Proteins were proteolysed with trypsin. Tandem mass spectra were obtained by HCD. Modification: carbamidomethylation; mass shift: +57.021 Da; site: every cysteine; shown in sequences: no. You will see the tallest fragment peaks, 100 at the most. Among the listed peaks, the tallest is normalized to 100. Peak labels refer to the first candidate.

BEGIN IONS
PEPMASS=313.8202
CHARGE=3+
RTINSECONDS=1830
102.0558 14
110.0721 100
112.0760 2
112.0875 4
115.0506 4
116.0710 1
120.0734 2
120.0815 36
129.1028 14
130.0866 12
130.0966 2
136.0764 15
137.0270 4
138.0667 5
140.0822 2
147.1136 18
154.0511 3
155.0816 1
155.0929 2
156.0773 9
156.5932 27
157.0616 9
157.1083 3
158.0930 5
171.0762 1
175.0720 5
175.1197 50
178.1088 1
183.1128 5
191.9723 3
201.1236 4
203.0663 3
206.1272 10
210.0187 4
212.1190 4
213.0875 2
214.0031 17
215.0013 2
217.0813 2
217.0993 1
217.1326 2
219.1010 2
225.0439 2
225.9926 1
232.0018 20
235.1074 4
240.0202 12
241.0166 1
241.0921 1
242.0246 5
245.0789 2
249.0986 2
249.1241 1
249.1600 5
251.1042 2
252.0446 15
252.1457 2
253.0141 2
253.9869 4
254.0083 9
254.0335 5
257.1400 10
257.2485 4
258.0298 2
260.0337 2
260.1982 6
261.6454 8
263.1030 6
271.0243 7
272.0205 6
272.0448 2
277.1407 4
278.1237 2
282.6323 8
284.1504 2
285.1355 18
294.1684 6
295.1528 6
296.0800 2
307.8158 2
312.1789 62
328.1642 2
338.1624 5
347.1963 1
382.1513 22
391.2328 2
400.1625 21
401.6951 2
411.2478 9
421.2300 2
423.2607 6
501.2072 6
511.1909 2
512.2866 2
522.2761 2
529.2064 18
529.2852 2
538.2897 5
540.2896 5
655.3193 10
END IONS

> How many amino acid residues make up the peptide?
A total of 7 residues.

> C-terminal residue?
Arginine, i.e. R.

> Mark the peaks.
175.1197: y1 +R; 312.1789: y2 +H; 156.5932: y2^2; 411.2478: y3 +V; 206.1272: y3^2; 540.2896: y4 +E; 655.3193: y5 +D; 328.1642: y5^2; 401.6951: y6^2 +F; 285.1355: b2 +HF; 400.1625: b3 +D; 529.2064: b4 +E; 157.1083: y1-H2O; 158.0930: y1-NH3; 294.1684: y2-H2O; 295.1528: y2-NH3; 522.2761: y4-H2O; 261.6454: y4-H2O^2; 382.1513: b3-H2O; 511.1909: b4-H2O; 257.1400: a2; 501.2072: a4; 307.8158: precursor-H2O^3; 217.0813: internal DE-CO; 235.1074: internal FD-CO; 245.0789: internal DE; 263.1030: internal FD; 102.0558: imm(E); 110.0721: imm(H); 112.0875: imm(R-NH3); 120.0815: imm(F)

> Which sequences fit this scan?
HFDEVHR 99%

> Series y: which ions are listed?
y1, y2, y3, y4, y5 and y6.

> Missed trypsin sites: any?
None.

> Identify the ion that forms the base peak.
It is imm(H) at m/z 110.0721: the immonium ion of histidine.

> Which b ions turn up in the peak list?
b2, b3 and b4.